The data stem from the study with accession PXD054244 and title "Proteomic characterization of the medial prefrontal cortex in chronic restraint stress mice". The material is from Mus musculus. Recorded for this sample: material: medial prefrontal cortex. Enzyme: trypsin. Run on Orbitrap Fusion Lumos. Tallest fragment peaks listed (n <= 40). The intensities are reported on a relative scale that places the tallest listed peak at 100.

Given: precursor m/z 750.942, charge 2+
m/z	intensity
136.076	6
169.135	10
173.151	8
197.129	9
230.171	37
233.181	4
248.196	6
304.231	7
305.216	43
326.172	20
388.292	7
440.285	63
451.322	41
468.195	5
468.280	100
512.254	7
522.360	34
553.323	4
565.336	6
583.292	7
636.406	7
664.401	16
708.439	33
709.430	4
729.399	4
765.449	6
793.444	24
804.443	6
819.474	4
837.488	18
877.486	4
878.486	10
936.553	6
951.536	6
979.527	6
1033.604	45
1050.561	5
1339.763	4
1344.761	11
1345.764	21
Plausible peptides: {"(+304.21)-YPVEWAK(+304.21)": 0.99}
Mods: a TMTpro tag on the N-terminus and a TMTpro tag on K7
Elemental formula: C60[13C]14H111N11[15N]4O17
From protein: Zinc finger C2HC domain-containing protein 1A (Zc2hc1a, Q8BJH1)
Residues: 306-312
Species: Mus musculus
Order not shown by the fragments: none
Explained peaks: {"468.28": "b1", "440.29": "a1", "1033.60": "y6", "305.22": "intact tag", "451.32": "y1", "522.36": "y2", "708.44": "y3", "793.44": "b4", "326.17": "int. PVE", "837.49": "y4", "664.40": "b3", "169.14": "int. PV-CO", "197.13": "int. PV", "636.41": "a3", "583.29": "int. PVEWA", "512.25": "int. PVEW", "765.45": "a4", "136.08": "immonium Y", "951.54": "a5", "565.34": "b2", "936.55": "y5", "979.53": "b5", "1050.56": "b6", "819.47": "y4-H2O"}